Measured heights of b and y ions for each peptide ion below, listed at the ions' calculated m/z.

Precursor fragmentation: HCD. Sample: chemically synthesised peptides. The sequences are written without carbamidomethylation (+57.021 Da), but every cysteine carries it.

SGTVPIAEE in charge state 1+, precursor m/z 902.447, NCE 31
148.060|4%[y1] 246.108|14%[b3] 277.103|3%[y2] 345.177|5%[b4] 348.140|14%[y3]
442.230|6%[b5] 461.224|4%[y4] 555.314|4%[b6] 558.277|100%[y5] 626.351|2%[b7]
657.345|3%[y6]

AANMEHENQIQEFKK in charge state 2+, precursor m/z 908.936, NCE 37
143.081|24%[b2] 147.113|26%[y1] 257.124|100%[b3] 275.208|52%[y2] 388.165|16%[b4]
422.276|47%[y3] 513.209|18%[b9(2+)] 517.208|7%[b5] 551.319|23%[y4] 650.836|23%[y10(2+)]
654.266|47%[b6] 679.377|26%[y5] 780.877|4%[y12(2+)] 783.309|49%[b7] 792.461|14%[y6]
873.417|5%[y14(2+)] 897.352|33%[b8] 920.520|6%[y7] 1025.411|72%[b9] 1034.563|25%[y8]
1138.495|38%[b10] 1163.605|18%[y9] 1266.553|18%[b11] 1300.664|26%[y10] 1395.596|15%[b12]
1429.707|5%[y11]

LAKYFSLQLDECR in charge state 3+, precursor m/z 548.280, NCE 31
175.119|6%[y1] 185.128|8%[b2] 290.113|2%[y4(2+)] 313.223|3%[b3] 335.150|24%[y2]
346.655|5%[y5(2+)] 355.697|2%[b6(2+)] 410.685|1%[y6(2+)] 412.239|2%[b7(2+)] 464.192|39%[y3]
476.287|7%[b4] 579.219|87%[y4] 623.355|7%[b5] 692.303|100%[y5] 710.387|31%[b6]
729.856|8%[y11(2+)] 765.375|5%[y12(2+)] 820.362|36%[y6] 823.471|18%[b7] 933.446|3%[y7]
951.530|10%[b8] 1020.478|3%[y8] 1167.546|2%[y9] 1330.610|2%[y10]

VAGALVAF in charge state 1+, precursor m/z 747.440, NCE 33
166.086|3%[y1] 171.113|9%[b2] 228.134|18%[b3] 237.123|9%[y2] 299.171|61%[b4]
336.192|2%[y3] 412.255|100%[b5] 449.276|2%[y4] 511.324|16%[b6] 582.361|3%[b7]

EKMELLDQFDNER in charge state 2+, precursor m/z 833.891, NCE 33
175.119|20%[y1] 258.145|19%[b2] 304.162|5%[y2] 389.185|39%[b3] 418.204|48%[y3]
518.228|14%[b4] 533.231|18%[y4] 575.280|1%[y9(2+)] 631.312|9%[b5] 680.300|26%[y5]
744.396|7%[b6] 769.369|13%[y12(2+)] 808.358|71%[y6] 859.423|5%[b7] 923.385|98%[y7]
1036.469|100%[y8] 1149.553|62%[y9] 1278.596|52%[y10] 1409.637|54%[y11]

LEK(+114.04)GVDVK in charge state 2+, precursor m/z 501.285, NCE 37
147.113|100%[y1] 243.134|26%[b2] 246.181|67%[y2] 361.208|38%[y3] 460.277|9%[y4]
485.272|28%[b3] 517.298|73%[y5] 759.436|47%[y6] 888.479|27%[y7]